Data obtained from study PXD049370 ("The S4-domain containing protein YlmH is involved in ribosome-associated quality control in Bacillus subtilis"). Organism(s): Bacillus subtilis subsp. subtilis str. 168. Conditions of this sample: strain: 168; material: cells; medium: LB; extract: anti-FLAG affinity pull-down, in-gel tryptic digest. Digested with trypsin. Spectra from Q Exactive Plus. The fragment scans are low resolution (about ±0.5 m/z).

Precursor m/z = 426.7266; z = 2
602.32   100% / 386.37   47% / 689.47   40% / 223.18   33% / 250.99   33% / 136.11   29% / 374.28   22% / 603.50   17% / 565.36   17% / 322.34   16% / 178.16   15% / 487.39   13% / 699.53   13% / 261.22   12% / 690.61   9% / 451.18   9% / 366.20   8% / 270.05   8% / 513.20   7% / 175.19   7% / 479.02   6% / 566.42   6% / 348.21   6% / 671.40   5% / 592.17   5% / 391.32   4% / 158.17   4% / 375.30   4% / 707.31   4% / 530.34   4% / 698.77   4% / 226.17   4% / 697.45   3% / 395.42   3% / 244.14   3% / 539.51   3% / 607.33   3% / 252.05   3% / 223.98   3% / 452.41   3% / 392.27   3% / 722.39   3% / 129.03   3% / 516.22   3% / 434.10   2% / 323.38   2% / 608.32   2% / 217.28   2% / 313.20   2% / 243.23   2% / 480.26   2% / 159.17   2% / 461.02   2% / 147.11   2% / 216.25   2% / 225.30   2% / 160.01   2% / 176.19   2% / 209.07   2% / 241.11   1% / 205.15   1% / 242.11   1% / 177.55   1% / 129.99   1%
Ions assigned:
| m/z | ion |
|---|---|
| 147.11 | y1+ |
| 223.18 | a2+ |
| 250.99 | b2+ |
| 261.22 | y2+ |
| 348.21 | b3-H2O+ |
| 366.20 | b3+ |
| 374.28 | y3+ |
| 375.30 | y3+ 13C |
| 487.39 | y4+ |
| 602.32 | y5+ |
| 603.50 | y5+ 13C |
| 671.40 | y6-H2O+ |
| 689.47 | y6+ |
| 690.61 | y6+ 13C |
Assignment: YSDILNK
Est. probability: 99%
Close rivals: n/a
Calculated mass: 851.4389 Da
Error: -0.3 ppm
Share of listed intensity explained: 52%
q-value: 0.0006
Neutral mass: 851.439 Da
Order not shown by the fragments: none